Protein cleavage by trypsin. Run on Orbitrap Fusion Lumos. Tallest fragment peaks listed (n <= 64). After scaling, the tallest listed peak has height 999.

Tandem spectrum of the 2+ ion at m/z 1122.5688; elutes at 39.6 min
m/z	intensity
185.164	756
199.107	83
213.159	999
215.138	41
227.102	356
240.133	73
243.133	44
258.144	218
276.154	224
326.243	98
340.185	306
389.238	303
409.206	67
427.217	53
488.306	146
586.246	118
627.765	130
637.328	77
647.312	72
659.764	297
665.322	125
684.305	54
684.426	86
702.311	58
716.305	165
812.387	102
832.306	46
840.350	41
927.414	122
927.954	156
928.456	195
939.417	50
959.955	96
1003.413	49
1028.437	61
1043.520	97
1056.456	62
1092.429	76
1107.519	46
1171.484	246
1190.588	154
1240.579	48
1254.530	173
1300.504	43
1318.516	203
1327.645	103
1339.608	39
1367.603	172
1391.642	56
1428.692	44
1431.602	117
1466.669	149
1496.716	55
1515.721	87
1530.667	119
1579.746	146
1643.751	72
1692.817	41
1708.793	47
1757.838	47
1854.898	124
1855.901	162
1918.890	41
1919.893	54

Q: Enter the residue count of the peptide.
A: Number of residues: 19.

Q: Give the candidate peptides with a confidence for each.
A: VIIPELSTHFDEDM(ox)IVLEK 0.99

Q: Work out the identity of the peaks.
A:
ion	m/z
a2	185.16
int(PE-CO)	199.11
b2	213.16
int(EL-CO)	215.14
int(PE)	227.10
int(EL)	243.13
y2-H2O	258.14
y2	276.15
b3	326.24
int(IPE)	340.19
y3	389.24
int(PELS)	427.22
y4	488.31
int(PELSTH)	665.32
y6-CH4SO	684.43
y16-CH4SO++	927.95
b16++	928.46
y16++	959.96
y9-CH4SO	1043.52
y9	1107.52
y10-CH4SO	1190.59
y11-CH4SO	1327.65
y11	1391.64
y12-CH4SO	1428.69
b13	1496.72
y13-CH4SO	1515.72
b14-CH4SO	1579.75
b14	1643.75
y14	1692.82
y16-CH4SO	1854.90
b16	1855.90
y16	1918.89
y16 M+1	1919.89